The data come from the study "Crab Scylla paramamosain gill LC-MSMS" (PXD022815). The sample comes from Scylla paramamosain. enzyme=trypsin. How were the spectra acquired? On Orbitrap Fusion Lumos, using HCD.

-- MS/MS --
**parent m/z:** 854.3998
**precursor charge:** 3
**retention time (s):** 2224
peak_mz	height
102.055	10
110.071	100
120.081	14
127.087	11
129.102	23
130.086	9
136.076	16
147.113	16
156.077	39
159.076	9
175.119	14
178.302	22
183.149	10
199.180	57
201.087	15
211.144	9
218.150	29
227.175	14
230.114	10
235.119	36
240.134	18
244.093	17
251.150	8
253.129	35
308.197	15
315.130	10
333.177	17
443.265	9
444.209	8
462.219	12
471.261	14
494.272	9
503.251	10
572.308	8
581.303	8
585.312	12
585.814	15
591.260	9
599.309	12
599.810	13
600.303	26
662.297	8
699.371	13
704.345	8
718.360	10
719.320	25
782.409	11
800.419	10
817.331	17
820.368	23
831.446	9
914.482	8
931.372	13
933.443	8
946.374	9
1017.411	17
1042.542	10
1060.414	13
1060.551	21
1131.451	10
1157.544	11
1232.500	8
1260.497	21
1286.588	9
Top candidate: LINEAEDRTDEAEAALTGAEEDAK (confident)
Mods: none
Molecular formula: C104H169N29O46
Precursor mass error: -0.0 ppm
Explained intensity: 29%
Cleavages seen: 11 of 23
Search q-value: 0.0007
Organism: Scylla paramamosain
Measured neutral mass: 2560.178 Da
Order not fixed by the main ion series: N3-D10, A12-L16
Ion assignments:
147.113: y1
218.150: y2
333.177: y3
462.219: y4
591.260: y5
662.297: y6
719.320: y7
820.368: y8
227.175: b2
1157.544: b10
1286.588: b11
129.102: y1-H2O
130.086: y1-NH3
444.209: y4-H2O
199.180: a2
230.114: int. TGA
315.130: int. NEA
102.055: immonium E